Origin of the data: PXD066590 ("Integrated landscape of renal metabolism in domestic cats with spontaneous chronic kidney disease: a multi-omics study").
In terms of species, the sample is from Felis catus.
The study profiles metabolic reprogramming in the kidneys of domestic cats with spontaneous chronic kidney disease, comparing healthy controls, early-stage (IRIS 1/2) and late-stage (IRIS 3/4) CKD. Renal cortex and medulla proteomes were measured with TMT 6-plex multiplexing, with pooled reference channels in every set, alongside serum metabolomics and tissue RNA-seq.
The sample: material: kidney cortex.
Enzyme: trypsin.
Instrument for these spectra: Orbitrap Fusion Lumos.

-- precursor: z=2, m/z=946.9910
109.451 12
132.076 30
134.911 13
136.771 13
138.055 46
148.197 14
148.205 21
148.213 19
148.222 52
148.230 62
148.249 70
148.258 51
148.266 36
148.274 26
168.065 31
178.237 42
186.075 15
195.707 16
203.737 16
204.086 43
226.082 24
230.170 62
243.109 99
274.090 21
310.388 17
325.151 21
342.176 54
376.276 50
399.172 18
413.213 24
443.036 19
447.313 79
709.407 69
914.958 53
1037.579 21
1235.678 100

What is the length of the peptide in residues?
15 residues.

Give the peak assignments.
226.082	b2-NH3+
230.170	whole tag
243.109	b2+
325.151	b3-NH3+
342.176	b3+
376.276	y1+
413.213	b4+
447.313	y2+
709.407	y4+
1037.579	y7+
1235.678	y9+

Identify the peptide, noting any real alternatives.
1. NQVAMNPTNTIFDAK(+229.16), 0.99